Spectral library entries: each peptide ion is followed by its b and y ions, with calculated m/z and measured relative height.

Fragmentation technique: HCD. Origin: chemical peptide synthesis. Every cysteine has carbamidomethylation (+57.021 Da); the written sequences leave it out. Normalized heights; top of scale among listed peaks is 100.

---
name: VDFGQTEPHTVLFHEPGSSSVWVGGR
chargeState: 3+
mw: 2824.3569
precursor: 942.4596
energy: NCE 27
mz: [175.119,215.103,289.162,362.171,388.230,419.193,544.778,547.251,574.310,609.299,648.299,662.830,673.378,677.829,736.364,751.363,760.410,777.341,804.894,807.905,847.442,857.439,869.415,907.963,934.474,976.492,991.496,1011.453,1025.019,1077.000,1088.548,1089.540,1112.501,1126.535,1140.064,1204.093,1211.569,1217.591,1219.574,1232.604,1306.138,1324.653,1354.650,1363.651,1471.722,1501.718,1608.781,1614.802,1737.823]
intensity: [2,10,6,4,2,4,19,7,6,2,4,1,2,10,2,4,4,8,15,6,4,3,51,4,5,4,5,3,61,1,100,62,3,1,26,4,4,11,3,12,5,4,4,2,7,4,1,1,2]
label: ["y1","b2","y3","b3","y4","b4","y11++","b5","y5","y12++","b6","b12++","y6","y13++","b13++","y14++","y7","b7","b14++","y15++","y8","y16++","b15++","y17++","y9","y18++","y10","b9","y19++","b20++","y11","y20++","b10","b21++","y21++","y22++","b11","y12","b22++","y23++","y24++","b12","y13","y25++","b13","y14","b14","y15","b15"]

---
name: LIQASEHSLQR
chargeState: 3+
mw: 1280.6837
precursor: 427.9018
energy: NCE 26
mz: [175.119,227.175,303.178,320.680,355.234,385.201,390.206,416.262,428.717,464.236,503.294,528.265,584.807,640.353,769.395,856.427,927.464]
intensity: [16,32,12,32,4,8,4,12,36,84,60,100,52,40,12,44,24]
label: ["y1","b2","y2","y5++","b3","y6++","b7++","y3","y7++","y8++","y4","y9++","y10++","y5","y6","y7","y8"]

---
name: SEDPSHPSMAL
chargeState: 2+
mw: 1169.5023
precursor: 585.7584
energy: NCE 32
mz: [132.102,203.139,217.082,332.109,419.172,518.264,653.253,655.323,742.355,837.337,839.408,954.435,968.378,1039.415]
intensity: [46,30,100,35,8,32,14,10,10,11,84,58,23,26]
label: ["y1","y2","b2","b3","b8++","y5","b6","y6","y7","b8","y8","y9","b9","b10"]

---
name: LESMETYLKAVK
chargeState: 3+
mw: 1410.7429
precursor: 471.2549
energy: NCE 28
mz: [147.113,243.134,246.181,317.218,330.166,361.234,411.758,445.313,476.279,541.799,558.397,585.315,649.837,721.461,822.508,951.551,1082.591]
intensity: [12,32,4,7,2,1,5,7,12,15,10,100,38,13,23,26,3]
label: ["y1","b2","y2","y3","b3","y6++","y7++","y4","y8++","y9++","y5","y10++","y11++","y6","y7","y8","y9"]

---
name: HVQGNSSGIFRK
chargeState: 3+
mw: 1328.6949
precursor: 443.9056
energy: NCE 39
mz: [147.113,237.135,303.214,365.193,422.215,450.282,536.258,547.291,563.366,620.388,707.420,965.516]
intensity: [100,91,15,21,28,95,47,14,26,91,42,11]
label: ["y1","b2","y2","b3","b4","y3","b5","y10++","y4","y5","y6","y9"]

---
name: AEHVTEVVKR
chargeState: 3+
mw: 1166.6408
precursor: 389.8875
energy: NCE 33
mz: [175.119,201.087,201.645,251.179,303.214,315.700,338.146,366.224,402.282,415.758,437.214,484.288,501.351,538.262,630.393,667.305,731.441,830.509]
intensity: [79,4,13,15,70,3,35,14,100,8,14,16,36,10,23,14,56,18]
label: ["y1","b2","y3++","y4++","y2","y5++","b3","y6++","y3","y7++","b4","y8++","y4","b5","y5","b6","y6","y7"]

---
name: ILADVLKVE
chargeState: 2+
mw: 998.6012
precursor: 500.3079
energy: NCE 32
mz: [148.060,227.175,247.129,298.213,375.224,413.239,488.308,512.308,587.376,625.392,702.403,773.440,886.524]
intensity: [12,100,11,10,68,10,40,16,21,3,34,98,28]
label: ["y1","b2","y2","b3","y3","b4","y4","b5","y5","b6","y6","y7","y8"]

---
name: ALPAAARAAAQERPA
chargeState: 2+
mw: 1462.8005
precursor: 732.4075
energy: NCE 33
mz: [185.128,187.108,282.181,343.209,424.255,472.251,495.293,600.310,639.357,640.347,651.394,671.347,687.884,696.889,742.384,793.468,813.421,864.505,992.564,1121.606]
intensity: [7,29,3,20,5,4,3,4,100,27,5,9,8,54,7,4,17,4,3,16]
label: ["b2","y2","b3","y3","b5","y4","b6","y5","b13++","y13++","b7","y6","b14++","y14++","y7","b9","y8","b10","b11","b12"]

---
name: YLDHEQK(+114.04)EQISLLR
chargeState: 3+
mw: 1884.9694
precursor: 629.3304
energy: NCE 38
mz: [175.119,277.155,288.203,392.182,401.287,488.319,514.743,529.241,579.265,601.403,658.283,729.462,747.905,786.342,805.418,858.504,1028.480,1100.642,1157.522,1228.701,1357.743]
intensity: [33,6,12,3,13,100,2,12,2,65,24,47,5,28,2,29,3,5,2,5,4]
label: ["y1","b2","y2","b3","y3","y4","b7++","b4","b8++","y5","b5","y6","y11++","b6","y12++","y7","b7","y8","b8","y9","y10"]

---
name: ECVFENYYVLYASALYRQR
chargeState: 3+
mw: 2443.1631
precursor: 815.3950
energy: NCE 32
mz: [175.119,290.081,303.178,389.149,482.770,564.301,620.844,670.378,751.909,806.463,833.441,890.462,893.495,954.984,964.532,1028.518,1078.052,1127.596,1240.680,1339.748]
intensity: [6,28,3,7,2,4,6,10,21,1,21,52,2,52,3,100,44,2,4,2]
label: ["y1","b2","y2","b3","y8++","y9++","y10++","y11++","y12++","y6","y13++","y14++","y7","y15++","y8","y16++","y17++","y9","y10","y11"]

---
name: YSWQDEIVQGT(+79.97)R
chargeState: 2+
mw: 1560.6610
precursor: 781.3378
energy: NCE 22
mz: [175.119,251.103,413.154,437.182,541.213,563.250,565.241,640.281,656.290,680.267,699.806,753.365,809.310,882.408,922.394,997.435,1021.463,1125.494,1311.573]
intensity: [11,9,39,10,33,10,21,58,100,19,20,33,14,24,25,79,32,27,9]
label: ["y1","b2","y3","b3","y4","y9++","b4","y5","y10++","b5","y11++","y6","b6","y7","b7","y8","b8","y9","y10"]

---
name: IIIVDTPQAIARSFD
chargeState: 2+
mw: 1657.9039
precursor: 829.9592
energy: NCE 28
mz: [227.175,340.259,439.328,502.762,553.285,554.355,595.283,655.403,660.333,708.367,716.875,779.405,880.514,907.463,951.551,1004.516,1105.564,1220.591,1319.659,1432.743]
intensity: [100,56,8,11,5,6,23,11,2,13,5,9,2,5,2,87,32,58,38,23]
label: ["b2","b3","b4","y9++","y10++","b5","y5","b6","y12++","y6","y13++","y7","b8","y8","b9","y9","y10","y11","y12","y13"]

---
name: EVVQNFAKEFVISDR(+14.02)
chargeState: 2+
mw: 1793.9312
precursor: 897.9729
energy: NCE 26
mz: [189.135,229.118,328.187,391.194,456.245,504.278,570.288,603.346,670.354,717.357,734.383,750.414,783.917,788.394,833.452,879.457,1007.552,1045.531,1078.589,1192.600,1225.658,1291.668,1339.700,1404.752,1467.759,1606.811]
intensity: [34,23,8,19,10,15,12,10,15,16,55,26,100,9,11,47,38,13,47,3,31,8,33,9,13,20]
label: ["y1","b2","b3","y3","b4","y4","b5","y5","y11++","b6","y12++","y6","y13++","b7","y14++","y7","y8","b9","y9","b10","y10","b11","y11","b12","y12","b14"]